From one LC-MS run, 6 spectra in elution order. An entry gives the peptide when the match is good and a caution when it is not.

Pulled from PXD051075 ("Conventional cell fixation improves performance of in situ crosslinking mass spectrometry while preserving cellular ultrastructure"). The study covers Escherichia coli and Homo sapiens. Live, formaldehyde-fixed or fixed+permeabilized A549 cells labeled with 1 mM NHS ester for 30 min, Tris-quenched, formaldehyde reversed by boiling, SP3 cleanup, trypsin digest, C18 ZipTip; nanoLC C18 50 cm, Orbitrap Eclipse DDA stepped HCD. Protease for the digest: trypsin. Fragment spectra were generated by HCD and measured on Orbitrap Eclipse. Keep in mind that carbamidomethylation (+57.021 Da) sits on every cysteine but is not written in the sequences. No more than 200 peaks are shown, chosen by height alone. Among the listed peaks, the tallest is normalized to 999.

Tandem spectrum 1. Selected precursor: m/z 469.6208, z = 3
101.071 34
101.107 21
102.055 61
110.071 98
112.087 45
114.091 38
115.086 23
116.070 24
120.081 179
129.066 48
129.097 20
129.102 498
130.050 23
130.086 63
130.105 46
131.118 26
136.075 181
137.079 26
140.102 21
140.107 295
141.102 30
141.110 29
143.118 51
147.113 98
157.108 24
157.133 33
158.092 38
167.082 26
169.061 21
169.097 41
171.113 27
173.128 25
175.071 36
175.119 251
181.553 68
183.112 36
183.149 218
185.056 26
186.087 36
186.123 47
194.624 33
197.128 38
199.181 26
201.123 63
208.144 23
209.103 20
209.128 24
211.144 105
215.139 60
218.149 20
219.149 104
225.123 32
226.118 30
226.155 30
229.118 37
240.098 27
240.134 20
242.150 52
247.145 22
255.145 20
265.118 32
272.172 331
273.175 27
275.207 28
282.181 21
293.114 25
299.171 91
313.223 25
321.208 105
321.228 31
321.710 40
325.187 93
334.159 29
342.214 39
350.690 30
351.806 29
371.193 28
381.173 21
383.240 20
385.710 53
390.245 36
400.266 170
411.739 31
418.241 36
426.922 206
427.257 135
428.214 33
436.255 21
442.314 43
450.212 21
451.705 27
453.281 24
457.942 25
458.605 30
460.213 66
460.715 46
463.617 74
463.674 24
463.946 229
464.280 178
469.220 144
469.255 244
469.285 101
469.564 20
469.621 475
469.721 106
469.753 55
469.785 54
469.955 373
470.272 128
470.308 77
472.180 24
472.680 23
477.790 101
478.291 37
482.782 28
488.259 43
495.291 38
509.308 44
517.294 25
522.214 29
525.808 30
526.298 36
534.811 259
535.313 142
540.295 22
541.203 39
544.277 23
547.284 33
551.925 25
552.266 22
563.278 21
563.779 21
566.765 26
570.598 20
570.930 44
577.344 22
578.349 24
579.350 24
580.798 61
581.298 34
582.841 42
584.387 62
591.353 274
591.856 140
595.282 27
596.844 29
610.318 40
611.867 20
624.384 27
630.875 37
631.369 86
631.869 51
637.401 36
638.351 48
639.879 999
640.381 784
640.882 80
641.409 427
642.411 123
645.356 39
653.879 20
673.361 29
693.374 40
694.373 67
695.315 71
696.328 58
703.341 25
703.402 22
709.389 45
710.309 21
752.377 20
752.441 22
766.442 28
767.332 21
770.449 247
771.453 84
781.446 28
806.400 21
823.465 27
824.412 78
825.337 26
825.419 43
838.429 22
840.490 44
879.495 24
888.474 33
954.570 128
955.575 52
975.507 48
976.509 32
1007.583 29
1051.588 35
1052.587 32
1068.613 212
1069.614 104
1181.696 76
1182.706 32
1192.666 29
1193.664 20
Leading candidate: KPLNK(+56.03)EGK(+56.03)KPR
Posterior probability: 0.90
Intensity explained: 56%
Backbone bonds with an ion: 10 of 10
Neutral mass: 1405.841 Da
Fragment annotation:
639.879,y10++
640.381,y10++ iso1
469.621,precursor+++
641.409,y5
272.172,y2
591.353,y9++
534.811,y8++
175.119,y1
770.449,y6
463.946,precursor-NH3+++
183.149,PL-CO internal
1068.613,y8
426.922,y10+++
464.280,precursor-NH3+++ iso1
400.266,y3
535.313,y8++ iso1
591.856,y9++ iso1
427.257,y10+++ iso1
954.570,y7
642.411,y5 iso1
321.208,y5++
211.144,PL internal
1069.614,y8 iso1
477.790,y7++
325.187,PLN internal
299.171,NK(+56.03) internal
631.369,y10-NH3++
771.453,y6 iso1
640.882,y10++ iso2
1181.696,y9
463.617,precursor-H2O+++
584.387,y4
102.055,E immonium
955.575,y7 iso1
242.150,GK(+56.03) internal
631.869,y10-NH3++ iso1
638.351,PLNK(+56.03)E internal
112.087,R-NH3 immonium
509.308,PLNK(+56.03) internal
582.841,y9-NH3++
321.710,y5++ iso1
495.291,b8-H2O++
158.092,y1-NH3
478.291,y7++ iso1
630.875,y10-H2O++
526.298,y8-NH3++
637.401,b5
1051.588,y8-NH3
428.214,NK(+56.03)E internal
1052.587,y8-NH3 iso1
1182.706,y9 iso1
321.228,b3-H2O
525.808,y8-H2O++
226.155,b2
1007.583,b8
371.193,K(+56.03)EG internal
766.442,b6
624.384,y5-NH3
823.465,b7
273.175,y2 iso1
313.223,K(+56.03)K internal
453.281,b4
157.108,y1-H2O
209.128,b2-NH3
208.144,b2-H2O
752.441,y6-H2O
101.107,a1
436.255,b4-NH3
383.240,y3-NH3
255.145,y2-NH3

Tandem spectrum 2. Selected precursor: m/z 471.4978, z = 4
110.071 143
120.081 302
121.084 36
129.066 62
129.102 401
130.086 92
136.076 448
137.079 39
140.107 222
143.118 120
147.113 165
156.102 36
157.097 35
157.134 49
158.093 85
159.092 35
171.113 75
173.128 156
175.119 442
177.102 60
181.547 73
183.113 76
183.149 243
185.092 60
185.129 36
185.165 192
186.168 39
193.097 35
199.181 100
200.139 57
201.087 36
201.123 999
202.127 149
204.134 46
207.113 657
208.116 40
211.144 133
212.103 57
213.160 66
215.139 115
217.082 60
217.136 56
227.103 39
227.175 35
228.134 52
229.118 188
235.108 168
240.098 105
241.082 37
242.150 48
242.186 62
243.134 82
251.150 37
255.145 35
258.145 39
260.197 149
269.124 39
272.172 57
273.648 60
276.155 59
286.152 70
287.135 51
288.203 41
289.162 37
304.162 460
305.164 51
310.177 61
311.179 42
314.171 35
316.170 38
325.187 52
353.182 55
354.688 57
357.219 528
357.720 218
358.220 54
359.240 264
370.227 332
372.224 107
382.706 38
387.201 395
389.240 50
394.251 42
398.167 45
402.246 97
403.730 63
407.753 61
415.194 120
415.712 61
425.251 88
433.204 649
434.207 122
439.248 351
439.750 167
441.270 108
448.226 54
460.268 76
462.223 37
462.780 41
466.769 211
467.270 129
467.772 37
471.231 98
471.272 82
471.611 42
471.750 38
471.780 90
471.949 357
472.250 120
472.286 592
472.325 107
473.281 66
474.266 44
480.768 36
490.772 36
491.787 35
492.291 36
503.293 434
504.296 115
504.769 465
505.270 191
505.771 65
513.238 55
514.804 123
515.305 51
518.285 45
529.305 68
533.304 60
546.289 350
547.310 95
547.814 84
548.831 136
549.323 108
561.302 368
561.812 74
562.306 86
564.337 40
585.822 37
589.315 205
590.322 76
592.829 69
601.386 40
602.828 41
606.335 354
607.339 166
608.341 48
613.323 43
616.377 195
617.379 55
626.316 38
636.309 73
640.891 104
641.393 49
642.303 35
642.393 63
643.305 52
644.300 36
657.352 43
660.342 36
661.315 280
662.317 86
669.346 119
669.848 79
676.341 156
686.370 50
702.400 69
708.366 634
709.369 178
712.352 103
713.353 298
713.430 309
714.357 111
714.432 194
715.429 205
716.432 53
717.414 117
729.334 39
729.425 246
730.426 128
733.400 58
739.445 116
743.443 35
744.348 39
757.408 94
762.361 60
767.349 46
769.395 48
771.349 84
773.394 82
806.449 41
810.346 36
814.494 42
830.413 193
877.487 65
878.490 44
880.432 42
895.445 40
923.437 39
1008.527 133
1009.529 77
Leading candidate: LKNK(+56.03)HEAMITDLEER
Posterior probability: 0.70
Next best: LK(+56.03)NKHEAMITDLEER (0.15); other (0.15)
Too few site-determining ions to place the modification firmly.
Neutral mass: 1881.962 Da
Fragment annotation (top candidate):
433.204,y3
504.769,b8++
304.162,y2
175.119,y1
439.248,b7++
546.289,y4
661.315,y5
505.270,b8++ iso1
439.750,b7++ iso1
110.071,H immonium
1008.527,b8
434.207,y3 iso1
415.194,y3-H2O
669.346,b11++
662.317,y5 iso1
158.093,y1-NH3
669.848,b11++ iso1
1009.529,b8 iso1
286.152,y2-H2O
877.487,b7
505.771,b8++ iso2
403.730,b6++
242.186,b2
762.361,y6
273.648,y4++
643.305,y5-H2O
287.135,y2-NH3
305.164,y2 iso1
878.490,b7 iso1
806.449,b6
602.828,b10-H2O++
744.348,y6-H2O
316.170,AMI internal
660.342,b11-H2O++

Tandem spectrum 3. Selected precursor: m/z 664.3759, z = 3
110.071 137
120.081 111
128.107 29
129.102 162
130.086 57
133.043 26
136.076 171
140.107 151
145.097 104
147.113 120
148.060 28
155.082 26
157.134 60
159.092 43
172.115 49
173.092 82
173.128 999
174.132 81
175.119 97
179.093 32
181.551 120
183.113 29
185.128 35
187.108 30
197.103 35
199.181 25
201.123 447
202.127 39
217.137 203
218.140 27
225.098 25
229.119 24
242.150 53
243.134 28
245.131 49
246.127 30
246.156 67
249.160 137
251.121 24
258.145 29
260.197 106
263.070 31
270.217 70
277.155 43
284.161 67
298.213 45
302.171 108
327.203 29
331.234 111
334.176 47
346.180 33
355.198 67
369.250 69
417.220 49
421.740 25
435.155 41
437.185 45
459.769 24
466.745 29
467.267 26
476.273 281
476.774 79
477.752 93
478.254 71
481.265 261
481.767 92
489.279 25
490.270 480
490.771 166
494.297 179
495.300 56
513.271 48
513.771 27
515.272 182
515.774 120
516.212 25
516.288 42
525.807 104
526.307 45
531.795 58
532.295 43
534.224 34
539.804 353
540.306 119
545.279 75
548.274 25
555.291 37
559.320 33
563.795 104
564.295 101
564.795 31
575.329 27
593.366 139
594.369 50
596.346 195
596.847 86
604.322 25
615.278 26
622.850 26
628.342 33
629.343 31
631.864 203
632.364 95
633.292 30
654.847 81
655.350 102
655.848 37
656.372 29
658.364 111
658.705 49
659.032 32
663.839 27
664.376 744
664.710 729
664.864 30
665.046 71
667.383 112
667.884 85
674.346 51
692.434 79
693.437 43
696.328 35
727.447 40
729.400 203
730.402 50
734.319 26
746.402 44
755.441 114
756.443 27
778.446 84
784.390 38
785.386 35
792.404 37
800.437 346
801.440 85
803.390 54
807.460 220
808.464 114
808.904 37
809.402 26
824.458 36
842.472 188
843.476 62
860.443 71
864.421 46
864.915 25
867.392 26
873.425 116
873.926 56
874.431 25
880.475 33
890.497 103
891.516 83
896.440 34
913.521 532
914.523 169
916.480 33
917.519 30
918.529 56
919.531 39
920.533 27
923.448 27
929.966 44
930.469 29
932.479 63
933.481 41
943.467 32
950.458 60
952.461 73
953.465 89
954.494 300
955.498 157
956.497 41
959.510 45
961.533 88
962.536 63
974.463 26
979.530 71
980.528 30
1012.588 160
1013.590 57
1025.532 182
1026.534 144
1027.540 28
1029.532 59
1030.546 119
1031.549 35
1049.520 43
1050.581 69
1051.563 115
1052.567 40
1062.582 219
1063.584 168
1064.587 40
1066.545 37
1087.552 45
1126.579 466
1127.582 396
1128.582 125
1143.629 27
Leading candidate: RVSEK(+56.03)VSHVLAALQAGNR
Posterior probability: 0.75
Next best: other (0.25)
Neutral mass: 1990.106 Da
Fragment annotation:
664.376,precursor+++
664.710,precursor+++ iso1
913.521,y9
490.270,b8++
539.804,b9++
800.437,y8
481.265,b8-H2O++
631.864,b11++
729.400,y7
596.346,b10++
842.472,b7
914.523,y9 iso1
490.771,b8++ iso1
1012.588,y10
110.071,H immonium
540.306,b9++ iso1
755.441,b6
667.383,b12++
120.081,b2-NH3++
658.364,y6
175.119,y1
632.364,b11++ iso1
481.767,b8-H2O++ iso1
596.847,b10++ iso1
667.884,b12++ iso1
801.440,y8 iso1
545.279,y5
665.046,precursor+++ iso2
979.530,b8
369.250,LAAL internal
843.476,b7 iso1
1013.590,y10 iso1
730.402,y7 iso1
417.220,y4
727.447,a6
824.458,b7-H2O
346.180,y3
980.528,b8 iso1
656.372,b5
575.329,y11++
756.443,b6 iso1
421.740,b7++

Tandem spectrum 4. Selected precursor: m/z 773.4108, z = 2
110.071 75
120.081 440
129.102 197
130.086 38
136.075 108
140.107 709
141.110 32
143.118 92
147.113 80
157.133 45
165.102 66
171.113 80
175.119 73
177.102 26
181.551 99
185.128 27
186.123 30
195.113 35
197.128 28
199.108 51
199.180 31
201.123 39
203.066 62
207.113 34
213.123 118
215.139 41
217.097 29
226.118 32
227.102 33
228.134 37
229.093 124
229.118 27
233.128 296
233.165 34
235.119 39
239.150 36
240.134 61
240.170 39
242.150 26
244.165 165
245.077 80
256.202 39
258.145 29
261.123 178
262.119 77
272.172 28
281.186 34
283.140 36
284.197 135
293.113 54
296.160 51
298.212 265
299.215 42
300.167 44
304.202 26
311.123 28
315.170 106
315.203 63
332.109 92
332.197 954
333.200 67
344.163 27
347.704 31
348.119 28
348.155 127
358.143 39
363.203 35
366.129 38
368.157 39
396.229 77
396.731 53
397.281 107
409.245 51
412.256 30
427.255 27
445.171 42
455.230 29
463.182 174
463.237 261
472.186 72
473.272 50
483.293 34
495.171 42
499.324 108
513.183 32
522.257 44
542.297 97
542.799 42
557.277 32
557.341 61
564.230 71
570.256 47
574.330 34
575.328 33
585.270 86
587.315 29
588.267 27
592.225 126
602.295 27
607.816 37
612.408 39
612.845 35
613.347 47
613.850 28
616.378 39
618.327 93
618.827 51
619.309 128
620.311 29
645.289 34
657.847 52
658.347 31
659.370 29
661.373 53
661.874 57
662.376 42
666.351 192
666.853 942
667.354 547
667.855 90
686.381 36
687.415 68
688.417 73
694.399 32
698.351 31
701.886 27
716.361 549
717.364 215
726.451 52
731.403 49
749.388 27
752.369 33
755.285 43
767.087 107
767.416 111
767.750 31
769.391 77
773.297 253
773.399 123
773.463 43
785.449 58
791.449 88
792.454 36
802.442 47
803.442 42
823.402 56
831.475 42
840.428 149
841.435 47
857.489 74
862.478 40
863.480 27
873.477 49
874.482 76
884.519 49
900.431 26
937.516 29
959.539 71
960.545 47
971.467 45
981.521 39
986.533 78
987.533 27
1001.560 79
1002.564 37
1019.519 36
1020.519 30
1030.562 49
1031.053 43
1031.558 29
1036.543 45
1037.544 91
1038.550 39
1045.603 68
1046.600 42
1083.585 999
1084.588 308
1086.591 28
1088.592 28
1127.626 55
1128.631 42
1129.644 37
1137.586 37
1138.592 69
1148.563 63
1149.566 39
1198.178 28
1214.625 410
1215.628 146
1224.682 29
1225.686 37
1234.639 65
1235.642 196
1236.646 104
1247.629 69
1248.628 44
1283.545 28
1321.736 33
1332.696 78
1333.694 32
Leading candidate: FK(+56.03)MPEMNIK(+56.03)APK
Posterior probability: 0.90
Intensity explained: 29%
Backbone bonds with an ion: 10 of 11
Neutral mass: 1544.807 Da
Fragment annotation:
1083.585,y9
332.197,b2
120.081,F immonium
1214.625,y10
1084.588,y9 iso1
463.237,b3
129.102,y1-H2O
244.165,y2
1215.628,y10 iso1
499.324,y4
315.170,b2-NH3
542.297,y9++
585.270,PEMNI internal
147.113,y1
986.533,y8
769.391,PEMNIK(+56.03) internal
857.489,y7
472.186,PEMN internal
333.200,b2 iso1
315.203,y3
726.451,y6
542.799,y9++ iso1
612.408,y5
358.143,MPE internal
130.086,y1-NH3
607.816,y10++
483.293,NIK(+56.03)A internal
412.256,NIK(+56.03) internal
987.533,y8 iso1
304.202,a2

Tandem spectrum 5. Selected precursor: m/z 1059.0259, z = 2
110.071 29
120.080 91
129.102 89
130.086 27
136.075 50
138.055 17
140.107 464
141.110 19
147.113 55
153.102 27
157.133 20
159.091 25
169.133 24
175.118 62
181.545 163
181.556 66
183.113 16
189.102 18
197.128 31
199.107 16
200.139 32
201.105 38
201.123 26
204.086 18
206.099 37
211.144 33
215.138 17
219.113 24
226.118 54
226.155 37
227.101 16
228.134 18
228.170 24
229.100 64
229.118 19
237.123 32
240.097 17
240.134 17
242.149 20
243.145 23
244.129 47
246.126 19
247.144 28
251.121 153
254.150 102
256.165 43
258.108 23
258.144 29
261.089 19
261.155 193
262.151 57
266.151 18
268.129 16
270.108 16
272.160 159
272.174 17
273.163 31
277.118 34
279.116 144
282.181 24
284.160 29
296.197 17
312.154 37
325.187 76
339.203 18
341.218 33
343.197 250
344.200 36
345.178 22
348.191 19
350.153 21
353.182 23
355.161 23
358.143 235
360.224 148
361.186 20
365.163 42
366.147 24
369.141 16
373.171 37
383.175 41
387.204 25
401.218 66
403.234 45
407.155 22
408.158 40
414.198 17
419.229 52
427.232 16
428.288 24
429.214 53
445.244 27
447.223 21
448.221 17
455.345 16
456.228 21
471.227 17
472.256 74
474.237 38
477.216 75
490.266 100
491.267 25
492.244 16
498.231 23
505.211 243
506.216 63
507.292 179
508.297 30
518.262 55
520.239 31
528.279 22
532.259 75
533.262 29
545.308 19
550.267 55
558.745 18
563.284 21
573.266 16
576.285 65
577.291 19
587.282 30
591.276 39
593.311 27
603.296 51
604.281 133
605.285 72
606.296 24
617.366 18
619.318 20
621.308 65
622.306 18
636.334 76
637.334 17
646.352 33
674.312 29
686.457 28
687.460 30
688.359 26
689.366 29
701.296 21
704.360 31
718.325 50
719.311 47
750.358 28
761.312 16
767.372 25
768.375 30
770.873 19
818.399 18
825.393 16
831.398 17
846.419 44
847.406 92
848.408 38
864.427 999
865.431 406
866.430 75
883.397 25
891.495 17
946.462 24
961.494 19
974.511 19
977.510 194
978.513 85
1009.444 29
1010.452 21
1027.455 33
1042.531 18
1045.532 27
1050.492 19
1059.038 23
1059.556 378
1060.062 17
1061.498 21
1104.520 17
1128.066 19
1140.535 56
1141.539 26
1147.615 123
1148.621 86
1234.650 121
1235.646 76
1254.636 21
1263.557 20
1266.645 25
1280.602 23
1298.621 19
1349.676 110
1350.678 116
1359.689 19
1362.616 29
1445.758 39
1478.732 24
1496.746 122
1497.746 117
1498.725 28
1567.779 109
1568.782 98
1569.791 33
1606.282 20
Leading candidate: MFSK(+56.03)AFDSGIIPMEFVNK
Posterior probability: 0.90
Intensity explained: 64%
Backbone bonds with an ion: 16 of 17
Neutral mass: 2116.037 Da
Fragment annotation:
864.427,y7
865.431,y7 iso1
343.197,y3-NH3
505.211,PMEF internal
358.143,PME internal
977.510,y8
261.155,y2
507.292,y4
272.160,SK(+56.03) internal
251.121,a2
360.224,y3
279.116,b2
604.281,b5-NH3
1147.615,y10
1496.746,y13
1234.650,y11
1497.746,y13 iso1
1350.678,b12
1349.676,y12
1567.779,y14
254.150,SK(+56.03)-H2O internal
490.266,y4-NH3
1568.782,y14 iso1
847.406,y7-NH3
120.080,F immonium
129.102,y1-H2O
1148.621,y10 iso1
978.513,y8 iso1
636.334,y5
1235.646,y11 iso1
532.259,b4-H2O
866.430,y7 iso2
605.285,b5-NH3 iso1
401.218,FSK(+56.03)-H2O internal
621.308,b5
229.100,PM internal
506.216,PMEF internal iso1
1140.535,b10
518.262,K(+56.03)AFD internal
550.267,b4
147.113,y1
419.229,FSK(+56.03) internal
603.296,b5-H2O
718.325,PMEFVN internal
244.129,y2-NH3
403.234,K(+56.03)AF internal
846.419,y7-H2O
256.165,K(+56.03)A internal
408.158,MEF internal
201.105,PM-CO internal
848.408,y7-NH3 iso1
373.171,DSGI internal
344.200,y3-NH3 iso1
277.118,EF internal
1027.455,b9
1569.791,y14 iso2
211.144,IP internal
273.163,SK(+56.03) internal iso1
768.375,b6
508.297,y4 iso1
258.144,SGI internal
1009.444,b9-H2O
533.262,b4-H2O iso1
750.358,b6-H2O
247.144,FV internal
130.086,y1-NH3
593.311,a5
1141.539,b10 iso1
767.372,y6
883.397,b7
491.267,y4-NH3 iso1
366.147,b3
1478.732,y13-H2O
228.170,K(+56.03)A-CO internal
219.113,AF internal
243.145,y2-H2O
407.155,FDSG internal
1010.452,b9-H2O iso1
361.186,FVN internal
261.089,ME internal
622.306,b5 iso1
637.334,y5 iso1
471.227,IPME internal
240.134,SGI-H2O internal

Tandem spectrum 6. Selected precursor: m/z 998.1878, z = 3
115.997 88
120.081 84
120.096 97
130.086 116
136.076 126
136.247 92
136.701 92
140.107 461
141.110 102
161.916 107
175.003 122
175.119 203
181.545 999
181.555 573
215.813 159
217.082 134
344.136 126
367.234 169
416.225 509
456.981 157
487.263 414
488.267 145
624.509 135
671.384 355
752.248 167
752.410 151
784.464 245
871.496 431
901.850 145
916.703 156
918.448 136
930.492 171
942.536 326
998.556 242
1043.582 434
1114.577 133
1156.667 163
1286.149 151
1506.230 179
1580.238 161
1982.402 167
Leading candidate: LGSAADFLLDISETDLSSLTASIK(+56.03)APSGR with an M+1 precursor
Posterior probability: 0.40
Next best: other (0.60)
Neutral mass: 2991.542 Da (M+1 peak)
Fragment annotation:
416.225,y4
1043.582,y10
871.496,y8
487.263,y5
671.384,y6
942.536,y9
784.464,y7
175.119,y1
1156.667,y11
488.267,y5 iso1
120.081,F immonium